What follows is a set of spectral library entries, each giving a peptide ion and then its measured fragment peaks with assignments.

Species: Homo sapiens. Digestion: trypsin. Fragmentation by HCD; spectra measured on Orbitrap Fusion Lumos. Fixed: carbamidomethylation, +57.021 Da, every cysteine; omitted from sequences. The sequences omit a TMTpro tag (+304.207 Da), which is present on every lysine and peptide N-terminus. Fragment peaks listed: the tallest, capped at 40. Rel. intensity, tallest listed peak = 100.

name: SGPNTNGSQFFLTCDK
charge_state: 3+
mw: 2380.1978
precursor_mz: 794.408
Mz: [120.0806, 178.4069, 267.1487, 305.2138, 363.6915, 372.2038, 381.2090, 388.2876, 392.2462, 429.2253, 449.2677, 451.3197, 466.7411, 492.2462, 492.7400, 501.2528, 501.7471, 509.7646, 510.2597, 556.2758, 556.7693, 565.2814, 566.3466, 639.3113, 647.8207, 660.3634, 726.3773, 761.4109, 827.4247, 875.4535, 932.4751, 940.5082, 1001.4963, 1019.5058, 1087.5764, 1147.5653, 1234.6445, 1235.6484, 1294.6334, 1295.6355]
ab: [36, 75, 11, 12, 13, 12, 18, 12, 19, 10, 27, 68, 58, 10, 13, 14, 12, 12, 13, 11, 21, 17, 63, 15, 41, 50, 79, 27, 100, 31, 22, 48, 15, 28, 23, 32, 11, 12, 17, 17]
annotation: ["imm. F", null, null, "intact tag", "y3(2+)", null, null, null, "b1", null, "b2", "y1", null, null, null, null, null, null, null, null, null, null, "y2", null, null, "b4", "y3", "b5", "y4", "b6", "b7", "y5", "b8-18", "b8", "y6", "b9", "y7", "y7 iso1", "b10", "b10 iso1"]
Probability correct: 99%

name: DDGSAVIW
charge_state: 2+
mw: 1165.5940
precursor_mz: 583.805
Mz: [120.0810, 146.0600, 159.0917, 175.1189, 178.4090, 185.1648, 188.0705, 205.0970, 230.1702, 305.2146, 318.1813, 331.1598, 366.6780, 420.2417, 451.3205, 505.3305, 531.2518, 535.2688, 592.2903, 618.4147, 651.3271, 661.3116, 679.3220, 717.4830, 722.3644, 732.3487, 749.3584, 750.3591, 821.4324, 831.4165, 845.5420, 849.4273, 962.5110, 994.5762, 1004.5882, 1005.5842, 1006.5838, 1009.5938, 1010.5984, 1011.6021]
ab: [2, 2, 6, 3, 22, 2, 42, 24, 2, 2, 13, 4, 4, 4, 4, 2, 2, 9, 3, 5, 3, 18, 25, 4, 14, 12, 2, 100, 13, 2, 2, 64, 6, 2, 3, 8, 11, 6, 9, 15]
annotation: [null, null, "imm. W", null, null, null, null, "y1", null, "intact tag", "y2", null, null, "b1", null, null, null, "b2", "b3", null, "a4", "b4-18", "b4", null, "a5", "b5-18", null, "b5", "a6", "b6-18", null, "b6", "b7", null, null, null, null, null, null, null]
Probability correct: 99%

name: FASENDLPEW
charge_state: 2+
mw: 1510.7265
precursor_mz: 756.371
Mz: [110.0714, 120.0809, 159.0917, 175.1189, 178.4001, 178.4039, 178.4105, 178.4164, 188.0705, 199.1076, 205.0970, 227.1025, 230.1700, 279.1341, 305.2144, 316.1292, 323.2253, 334.1398, 413.1817, 418.2989, 424.2883, 431.1925, 451.3199, 452.2513, 452.2834, 484.7360, 523.3205, 592.3411, 610.3524, 739.3945, 778.9059, 853.4380, 896.4791, 940.4234, 950.4512, 951.4380, 967.4606, 968.4641, 1053.5537, 1081.5474]
ab: [4, 4, 5, 3, 3, 22, 60, 3, 10, 32, 5, 48, 4, 2, 5, 19, 3, 4, 6, 3, 3, 31, 6, 3, 14, 4, 13, 3, 7, 10, 4, 6, 2, 5, 3, 3, 2, 100, 8, 20]
annotation: [null, "imm. F", "imm. W", null, null, null, null, null, null, "PE-28 internal", "y1", "PE internal", null, null, "intact tag", "y2-18", null, "y2", "y3-18", null, "a1", "y3", null, null, "b1", null, "b2", "b3-18", "b3", "b4", null, "b5", null, null, "b6-18", "b6-17", null, "b6", "a7", "b7"]
Probability correct: 99%

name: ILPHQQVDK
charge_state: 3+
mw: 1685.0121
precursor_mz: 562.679
Mz: [110.0712, 178.4069, 230.1698, 235.1185, 240.0975, 285.6696, 305.2141, 369.2533, 383.2509, 388.2882, 390.3035, 391.7640, 418.2988, 433.2828, 434.2574, 442.2736, 447.2802, 451.3202, 452.2649, 455.7939, 511.3095, 529.7993, 531.3831, 535.3041, 557.3374, 566.3474, 578.3262, 628.4363, 636.3169, 665.4160, 737.5007, 763.4467, 765.4503, 765.4954, 765.9544, 766.4538, 776.4494, 793.4746, 904.5069, 921.5330]
ab: [13, 56, 10, 16, 8, 10, 13, 14, 29, 8, 10, 24, 41, 8, 7, 7, 28, 43, 10, 7, 17, 7, 100, 6, 10, 43, 9, 9, 9, 33, 7, 9, 6, 23, 8, 8, 9, 22, 8, 11]
annotation: ["imm. H", null, null, "PH internal", null, null, "intact tag", null, "b4(2+)", null, "a1", null, "b1", null, null, null, "b5(2+)", "y1", "y5-18(2+)", null, "b6(2+)", "y6(2+)", "b2", null, null, "y2", "y7(2+)", "b3", null, "y3", "a4", null, null, "b4", null, null, "y4-17", "y4", "y5-17", "y5"]
Probability correct: 99%

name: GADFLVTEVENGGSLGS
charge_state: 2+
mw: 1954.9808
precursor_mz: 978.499
Mz: [120.0807, 145.0606, 173.1282, 178.4042, 178.4109, 183.1124, 201.1229, 229.1180, 231.0970, 240.1342, 258.1444, 298.1140, 312.1553, 330.1655, 404.7296, 454.2642, 495.7823, 504.7874, 548.3000, 560.3037, 560.8053, 695.3680, 769.3965, 780.4582, 808.4521, 879.5232, 907.5201, 925.4789, 990.5557, 1008.5676, 1009.5700, 1119.5977, 1120.6018, 1137.6100, 1138.6125, 1236.6788, 1237.6796, 1365.7218, 1366.7241, 1821.9728]
ab: [6, 5, 8, 39, 78, 9, 8, 6, 11, 5, 6, 9, 6, 7, 21, 22, 42, 10, 36, 20, 24, 54, 12, 8, 100, 7, 70, 11, 12, 16, 17, 9, 15, 31, 40, 16, 21, 7, 18, 7]
annotation: ["imm. F", "y2-18", "VT-28 internal", null, null, "VT-18 internal", "VT internal", "EV internal", "TE internal", null, "y3-18", null, "VTE-18 internal", "VTE internal", null, null, null, null, "b3", null, null, "b4", null, "a5", "b5", "a6", "b6", null, "b7-18", "b7", "b7 iso1", "b8-18", null, "b8", "b8 iso1", "b9", "b9 iso1", "b10", null, null]
Probability correct: 99%